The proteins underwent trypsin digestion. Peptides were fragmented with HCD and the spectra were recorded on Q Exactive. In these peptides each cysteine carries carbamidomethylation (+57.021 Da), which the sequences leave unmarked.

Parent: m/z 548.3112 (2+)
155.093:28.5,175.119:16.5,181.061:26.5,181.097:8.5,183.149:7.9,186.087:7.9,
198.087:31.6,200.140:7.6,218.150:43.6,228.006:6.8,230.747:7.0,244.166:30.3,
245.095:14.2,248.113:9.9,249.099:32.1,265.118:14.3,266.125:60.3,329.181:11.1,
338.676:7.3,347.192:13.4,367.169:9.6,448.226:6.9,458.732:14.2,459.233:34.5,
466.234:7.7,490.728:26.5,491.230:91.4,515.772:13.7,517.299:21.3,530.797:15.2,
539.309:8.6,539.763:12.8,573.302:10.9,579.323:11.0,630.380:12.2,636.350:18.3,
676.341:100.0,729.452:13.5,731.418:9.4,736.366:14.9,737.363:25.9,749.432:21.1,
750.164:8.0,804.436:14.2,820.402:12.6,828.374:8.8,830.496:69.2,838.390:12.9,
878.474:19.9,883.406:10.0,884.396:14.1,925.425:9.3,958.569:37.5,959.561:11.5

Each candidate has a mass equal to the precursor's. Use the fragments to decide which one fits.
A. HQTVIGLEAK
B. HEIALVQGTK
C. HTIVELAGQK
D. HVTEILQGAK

A, i.e. HQTVIGLEAK. Matched fragment ions of the b and y series: 14 for A, 1 for B, 1 for C and 3 for D.

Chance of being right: 0.99
Fragment matches:
| m/z | ion |
|---|---|
| 200.140 | y2-H2O |
| 218.150 | y2 |
| 248.113 | b2-H2O |
| 249.099 | b2-NH3 |
| 266.125 | b2 |
| 329.181 | y3-H2O |
| 347.192 | y3 |
| 367.169 | b3 |
| 448.226 | b4-H2O |
| 466.234 | b4 |
| 517.299 | y5 |
| 539.309 | p-H2O++ |
| 579.323 | b5 |
| 630.380 | y6 |
| 636.350 | b6 |
| 729.452 | y7 |
| 731.418 | b7-H2O |
| 749.432 | b7 |
| 830.496 | y8 |
| 878.474 | b8 |
| 958.569 | y9 |